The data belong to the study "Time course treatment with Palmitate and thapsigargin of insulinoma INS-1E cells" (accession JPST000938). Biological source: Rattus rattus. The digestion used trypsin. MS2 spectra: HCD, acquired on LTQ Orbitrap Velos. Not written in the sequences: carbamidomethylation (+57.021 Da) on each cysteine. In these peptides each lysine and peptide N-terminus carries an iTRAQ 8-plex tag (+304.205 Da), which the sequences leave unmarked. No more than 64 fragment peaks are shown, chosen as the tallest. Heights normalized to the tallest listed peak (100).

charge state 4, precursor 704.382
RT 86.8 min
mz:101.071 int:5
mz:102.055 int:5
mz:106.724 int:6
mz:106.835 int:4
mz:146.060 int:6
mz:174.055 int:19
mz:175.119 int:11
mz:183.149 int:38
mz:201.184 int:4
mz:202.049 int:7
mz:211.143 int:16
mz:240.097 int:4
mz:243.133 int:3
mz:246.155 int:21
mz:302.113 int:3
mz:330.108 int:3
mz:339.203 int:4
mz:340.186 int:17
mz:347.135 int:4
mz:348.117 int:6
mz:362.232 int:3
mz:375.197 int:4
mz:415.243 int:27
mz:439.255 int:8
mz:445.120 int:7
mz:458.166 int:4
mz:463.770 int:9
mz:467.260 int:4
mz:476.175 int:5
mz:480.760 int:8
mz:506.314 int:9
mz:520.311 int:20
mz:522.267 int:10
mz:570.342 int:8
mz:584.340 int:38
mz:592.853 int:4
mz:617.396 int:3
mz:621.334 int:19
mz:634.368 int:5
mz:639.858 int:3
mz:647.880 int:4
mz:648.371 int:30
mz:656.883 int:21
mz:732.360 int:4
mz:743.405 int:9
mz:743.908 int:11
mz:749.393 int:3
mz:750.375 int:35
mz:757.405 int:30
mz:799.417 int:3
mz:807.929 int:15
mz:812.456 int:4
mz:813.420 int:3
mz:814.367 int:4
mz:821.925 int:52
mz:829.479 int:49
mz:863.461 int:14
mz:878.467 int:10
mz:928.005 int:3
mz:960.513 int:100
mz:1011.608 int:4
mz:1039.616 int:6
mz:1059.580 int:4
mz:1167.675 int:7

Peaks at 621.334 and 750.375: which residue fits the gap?
The interval measures 129.041 and matches glutamate (E), residue mass 129.043.

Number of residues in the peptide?
The peptide has 21 residues.

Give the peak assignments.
{"175.12": "y1 +R", "246.16": "y2 +A", "375.20": "y3 +E", "522.27": "y4 +F", "621.33": "y5 +V", "750.38": "y6 +E", "863.46": "y7 +I", "960.51": "y8 +P", "480.76": "y8++", "1059.58": "y9 +V", "362.23": "b1 +G", "617.40": "b3 +VR", "829.48": "b5 +PD", "415.24": "b5++", "463.77": "b6++ +P", "1039.62": "b7 +L", "520.31": "b7++", "1167.68": "b8 +Q", "584.34": "b8++", "648.37": "b9++ +Q", "757.41": "b10++ +W(diox)", "821.93": "b11++ +E", "878.47": "b12++ +L", "928.01": "b13++ +V", "732.36": "y6-H2O", "812.46": "b5-NH3", "639.86": "b9-NH3++", "813.42": "b11-NH3++", "1011.61": "a7", "183.15": "internal PL-CO", "211.14": "internal PL", "243.13": "internal EL", "330.11": "internal W(diox)E-H2O", "339.20": "internal PLQ", "340.19": "internal PIE", "347.14": "internal QW(diox)", "348.12": "internal W(diox)E", "439.26": "internal ELVP", "458.17": "internal QW(diox)E-H2O", "467.26": "internal PLQQ", "476.18": "internal QW(diox)E", "814.37": "internal PLQQW(diox)E", "101.07": "immonium Q", "102.06": "immonium E"}

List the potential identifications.
GVRPDPLQQW(diox)ELVPIEVFEAR
Confidence in the match: 0.90

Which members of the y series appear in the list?
y1, y2, y3, y4, y5, y6, y7, y8 and y9.

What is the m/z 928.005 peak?
The ion b13++ accounts for m/z 928.005: the first 13 residues (GVRPDPLQQWELV), charge 2+.

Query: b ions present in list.
b1, b3, b5, b6, b7, b8, b9, b10, b11, b12 and b13.